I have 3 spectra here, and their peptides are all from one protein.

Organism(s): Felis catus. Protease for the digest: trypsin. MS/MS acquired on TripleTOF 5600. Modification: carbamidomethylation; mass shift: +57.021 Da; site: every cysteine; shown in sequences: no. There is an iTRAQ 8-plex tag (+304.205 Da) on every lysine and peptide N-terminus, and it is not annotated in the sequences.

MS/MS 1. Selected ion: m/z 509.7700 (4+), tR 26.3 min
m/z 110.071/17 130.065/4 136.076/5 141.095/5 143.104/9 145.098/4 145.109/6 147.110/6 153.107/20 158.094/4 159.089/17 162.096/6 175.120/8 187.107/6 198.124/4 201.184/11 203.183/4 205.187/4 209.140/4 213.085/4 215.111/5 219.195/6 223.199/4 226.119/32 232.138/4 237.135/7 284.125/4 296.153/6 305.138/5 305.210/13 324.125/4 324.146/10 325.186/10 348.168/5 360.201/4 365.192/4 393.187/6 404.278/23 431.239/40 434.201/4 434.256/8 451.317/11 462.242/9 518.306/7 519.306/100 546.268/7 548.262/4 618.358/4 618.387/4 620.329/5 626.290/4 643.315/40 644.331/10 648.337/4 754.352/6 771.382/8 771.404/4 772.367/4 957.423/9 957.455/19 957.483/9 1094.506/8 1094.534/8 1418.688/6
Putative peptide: VDVPQVHWQPDAQGR, very high, 99%
What each peak is:
m/z 110.071/17 [imm H] 130.065/4 [?] 136.076/5 [?] 141.095/5 [?] 143.104/9 [?] 145.098/4 [?] 145.109/6 [?] 147.110/6 [?] 153.107/20 [?] 158.094/4 [y1-NH3] 159.089/17 [imm W] 162.096/6 [?] 175.120/8 [y1] 187.107/6 [?] 198.124/4 [int(PQ-CO)] 201.184/11 [?] 203.183/4 [?] 205.187/4 [?] 209.140/4 [int(VH-CO)] 213.085/4 [?] 215.111/5 [y2-NH3] 219.195/6 [?] 223.199/4 [?] 226.119/32 [int(PQ)] 232.138/4 [y2] 237.135/7 [int(VH)] 284.125/4 [int(PDA)] 296.153/6 [int(HW-CO)] 305.138/5 [?] 305.210/13 [?] 324.125/4 [?] 324.146/10 [int(HW)] 325.186/10 [int(VPQ)] 348.168/5 [?] 360.201/4 [y3] 365.192/4 [int(QVH)] 393.187/6 [?] 404.278/23 [b1] 431.239/40 [y4] 434.201/4 [?] 434.256/8 [?] 451.317/11 [?] 462.242/9 [?] 518.306/7 [?] 519.306/100 [b2] 546.268/7 [y5] 548.262/4 [?] 618.358/4 [?] 618.387/4 [b3] 620.329/5 [?] 626.290/4 [y6-NH3] 643.315/40 [y6] 644.331/10 [?] 648.337/4 [?] 754.352/6 [y7-NH3] 771.382/8 [y7] 771.404/4 [?] 772.367/4 [?] 957.423/9 [?] 957.455/19 [y8] 957.483/9 [?] 1094.506/8 [y9] 1094.534/8 [?] 1418.688/6 [y12]

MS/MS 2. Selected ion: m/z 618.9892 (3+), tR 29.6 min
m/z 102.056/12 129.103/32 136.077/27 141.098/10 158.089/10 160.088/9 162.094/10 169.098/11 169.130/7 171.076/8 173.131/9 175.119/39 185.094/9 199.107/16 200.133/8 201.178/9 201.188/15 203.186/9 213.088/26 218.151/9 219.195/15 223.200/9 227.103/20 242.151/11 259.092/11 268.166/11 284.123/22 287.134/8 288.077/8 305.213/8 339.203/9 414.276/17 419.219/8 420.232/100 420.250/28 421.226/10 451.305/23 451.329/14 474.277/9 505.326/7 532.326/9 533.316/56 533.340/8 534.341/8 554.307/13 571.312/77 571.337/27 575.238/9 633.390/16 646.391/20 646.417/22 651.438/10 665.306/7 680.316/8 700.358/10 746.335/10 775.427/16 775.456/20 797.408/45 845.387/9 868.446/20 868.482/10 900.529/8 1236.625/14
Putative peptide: DILEPDAPEPAVER, high, 90%
What each peak is:
m/z 102.056/12 [?] 129.103/32 [?] 136.077/27 [?] 141.098/10 [?] 158.089/10 [y1-NH3] 160.088/9 [?] 162.094/10 [?] 169.098/11 [?] 169.130/7 [?] 171.076/8 [?] 173.131/9 [?] 175.119/39 [y1] 185.094/9 [?] 199.107/16 [?] 200.133/8 [?] 201.178/9 [?] 201.188/15 [?] 203.186/9 [?] 213.088/26 [?] 218.151/9 [?] 219.195/15 [?] 223.200/9 [?] 227.103/20 [?] 242.151/11 [?] 259.092/11 [?] 268.166/11 [int(PAV)] 284.123/22 [int(PDA)] 287.134/8 [y2-NH3] 288.077/8 [?] 305.213/8 [?] 339.203/9 [?] 414.276/17 [?] 419.219/8 [?] 420.232/100 [b1] 420.250/28 [?] 421.226/10 [?] 451.305/23 [?] 451.329/14 [?] 474.277/9 [?] 505.326/7 [a2] 532.326/9 [?] 533.316/56 [b2] 533.340/8 [?] 534.341/8 [?] 554.307/13 [?] 571.312/77 [y5] 571.337/27 [?] 575.238/9 [?] 633.390/16 [?] 646.391/20 [?] 646.417/22 [b3] 651.438/10 [?] 665.306/7 [?] 680.316/8 [?] 700.358/10 [y6] 746.335/10 [?] 775.427/16 [?] 775.456/20 [b4] 797.408/45 [y7] 845.387/9 [?] 868.446/20 [y8] 868.482/10 [?] 900.529/8 [?] 1236.625/14 [?]

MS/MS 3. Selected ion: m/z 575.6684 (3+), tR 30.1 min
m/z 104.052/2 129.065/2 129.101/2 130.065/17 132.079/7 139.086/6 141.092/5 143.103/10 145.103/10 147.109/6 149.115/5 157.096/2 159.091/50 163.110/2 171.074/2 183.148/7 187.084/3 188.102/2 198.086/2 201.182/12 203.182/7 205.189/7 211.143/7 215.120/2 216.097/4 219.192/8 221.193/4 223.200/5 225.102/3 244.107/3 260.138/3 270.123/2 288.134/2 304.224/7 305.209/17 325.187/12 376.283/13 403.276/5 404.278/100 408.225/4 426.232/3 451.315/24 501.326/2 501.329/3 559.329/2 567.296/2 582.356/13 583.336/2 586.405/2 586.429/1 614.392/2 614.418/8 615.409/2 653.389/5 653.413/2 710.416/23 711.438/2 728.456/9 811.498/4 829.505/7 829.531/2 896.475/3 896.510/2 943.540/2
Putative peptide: VPLNTWGAMK, very high, 99%
What each peak is:
m/z 104.052/2 [imm M] 129.065/2 [int(GA)] 129.101/2 [?] 130.065/17 [?] 132.079/7 [?] 139.086/6 [?] 141.092/5 [?] 143.103/10 [?] 145.103/10 [?] 147.109/6 [?] 149.115/5 [?] 157.096/2 [?] 159.091/50 [imm W] 163.110/2 [?] 171.074/2 [?] 183.148/7 [int(PL-CO)] 187.084/3 [?] 188.102/2 [int(NT-CO)] 198.086/2 [int(NT-H2O)] 201.182/12 [?] 203.182/7 [?] 205.189/7 [?] 211.143/7 [int(PL)] 215.120/2 [?] 216.097/4 [int(NT)] 219.192/8 [?] 221.193/4 [?] 223.200/5 [?] 225.102/3 [?] 244.107/3 [int(WG)] 260.138/3 [int(TW-CO)] 270.123/2 [int(TW-H2O)] 288.134/2 [int(TW)] 304.224/7 [?] 305.209/17 [cleaved tag] 325.187/12 [int(PLN)] 376.283/13 [a1] 403.276/5 [?] 404.278/100 [b1] 408.225/4 [?] 426.232/3 [int(PLNT)] 451.315/24 [y1] 501.326/2 [?] 501.329/3 [b2] 559.329/2 [?] 567.296/2 [?] 582.356/13 [y2] 583.336/2 [?] 586.405/2 [?] 586.429/1 [a3] 614.392/2 [?] 614.418/8 [b3] 615.409/2 [?] 653.389/5 [y3] 653.413/2 [?] 710.416/23 [y4] 711.438/2 [b4-NH3] 728.456/9 [b4] 811.498/4 [b5-H2O] 829.505/7 [b5] 829.531/2 [?] 896.475/3 [y5] 896.510/2 [?] 943.540/2 [?]

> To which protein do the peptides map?
Gasdermin D (GSDMD, A0ABI7VV25).

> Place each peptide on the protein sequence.
DILEPDAPEPAVER (63-76), VPLNTWGAMK (125-134), VDVPQVHWQPDAQGR (455-469).

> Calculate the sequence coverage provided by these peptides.
A total of 39 of 488 residues (8%).